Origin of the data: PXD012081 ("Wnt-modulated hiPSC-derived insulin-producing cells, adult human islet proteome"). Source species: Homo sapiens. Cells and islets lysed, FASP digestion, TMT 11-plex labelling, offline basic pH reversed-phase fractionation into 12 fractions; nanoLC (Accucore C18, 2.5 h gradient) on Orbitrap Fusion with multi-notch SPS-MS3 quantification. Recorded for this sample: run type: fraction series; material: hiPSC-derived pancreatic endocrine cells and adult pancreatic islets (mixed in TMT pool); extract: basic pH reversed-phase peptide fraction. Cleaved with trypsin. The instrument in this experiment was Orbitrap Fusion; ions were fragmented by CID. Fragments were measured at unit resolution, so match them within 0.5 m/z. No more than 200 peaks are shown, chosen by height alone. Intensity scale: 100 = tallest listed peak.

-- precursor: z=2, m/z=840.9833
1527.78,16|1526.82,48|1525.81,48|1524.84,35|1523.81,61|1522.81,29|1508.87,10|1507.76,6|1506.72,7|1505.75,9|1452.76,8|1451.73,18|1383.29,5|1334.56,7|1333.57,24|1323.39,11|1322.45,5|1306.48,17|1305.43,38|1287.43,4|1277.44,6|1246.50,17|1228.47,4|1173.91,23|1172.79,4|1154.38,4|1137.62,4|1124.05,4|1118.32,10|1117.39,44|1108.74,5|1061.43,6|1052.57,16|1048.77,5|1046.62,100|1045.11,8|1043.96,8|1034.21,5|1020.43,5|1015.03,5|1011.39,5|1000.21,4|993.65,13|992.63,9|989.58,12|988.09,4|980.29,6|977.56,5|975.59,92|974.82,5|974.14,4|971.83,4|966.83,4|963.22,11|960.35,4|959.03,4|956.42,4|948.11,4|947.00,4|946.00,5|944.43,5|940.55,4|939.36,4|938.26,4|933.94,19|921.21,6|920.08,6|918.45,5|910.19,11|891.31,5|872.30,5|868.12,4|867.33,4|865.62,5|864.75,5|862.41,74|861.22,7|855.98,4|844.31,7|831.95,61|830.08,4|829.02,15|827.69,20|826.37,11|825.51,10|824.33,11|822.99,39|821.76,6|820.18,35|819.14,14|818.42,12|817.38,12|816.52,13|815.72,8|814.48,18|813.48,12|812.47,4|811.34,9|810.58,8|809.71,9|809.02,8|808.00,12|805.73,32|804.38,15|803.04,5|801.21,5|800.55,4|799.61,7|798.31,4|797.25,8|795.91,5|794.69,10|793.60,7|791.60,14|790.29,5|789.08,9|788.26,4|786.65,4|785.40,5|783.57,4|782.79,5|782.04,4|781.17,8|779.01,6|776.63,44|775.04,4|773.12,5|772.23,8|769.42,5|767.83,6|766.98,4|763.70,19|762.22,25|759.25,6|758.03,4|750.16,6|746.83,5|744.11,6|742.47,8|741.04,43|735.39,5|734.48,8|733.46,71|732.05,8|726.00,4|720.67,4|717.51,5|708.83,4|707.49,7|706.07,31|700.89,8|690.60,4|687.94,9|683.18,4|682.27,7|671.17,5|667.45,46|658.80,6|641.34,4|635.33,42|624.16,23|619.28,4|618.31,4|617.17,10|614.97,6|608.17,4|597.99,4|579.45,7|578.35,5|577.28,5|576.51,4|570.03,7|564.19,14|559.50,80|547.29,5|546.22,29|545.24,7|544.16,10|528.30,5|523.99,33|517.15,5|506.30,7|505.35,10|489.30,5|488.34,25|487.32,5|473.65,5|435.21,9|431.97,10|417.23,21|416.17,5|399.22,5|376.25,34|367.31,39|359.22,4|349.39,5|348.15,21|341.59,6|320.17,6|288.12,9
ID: (+42.01)-SAFSEAALEK(+229.16)K(+229.16)
Reliability: very high
Alternatives: none
Modifications: acetylation on the N-terminus, a TMT 6/10/11-plex tag on K10 and a TMT 6/10/11-plex tag on K11 | Share of listed intensity explained: 42% | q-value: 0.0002 | Protein: Regulation of nuclear pre-mRNA domain-containing protein 1A (RPRD1A, Q96P16) | Location: 2-12 | Organism: Homo sapiens
Fragment annotation: 376.25 -> y1, 733.46 -> y2, 862.41 -> y3, 975.59 -> y4, 1046.62 -> y5, 523.99 -> y5^2+, 1117.39 -> y6, 559.50 -> y6^2+, 1246.50 -> y7, 624.16 -> y7^2+, 1333.57 -> y8, 667.45 -> y8^2+, 741.04 -> y9^2+, 776.63 -> y10^2+, 348.15 -> b3, 435.21 -> b4, 564.19 -> b5, 635.33 -> b6, 706.07 -> b7, 819.14 -> b8, 1305.43 -> b10, 417.23 -> b4-H2O, 546.22 -> b5-H2O, 617.17 -> b6-H2O, 320.17 -> a3, 831.95 -> precursor-H2O^2+, 547.29 -> b5-H2O isotope, 618.31 -> b6-H2O isotope, 734.48 -> y2 isotope, 1118.32 -> y6 isotope, 1306.48 -> b10 isotope, 1334.56 -> y8 isotope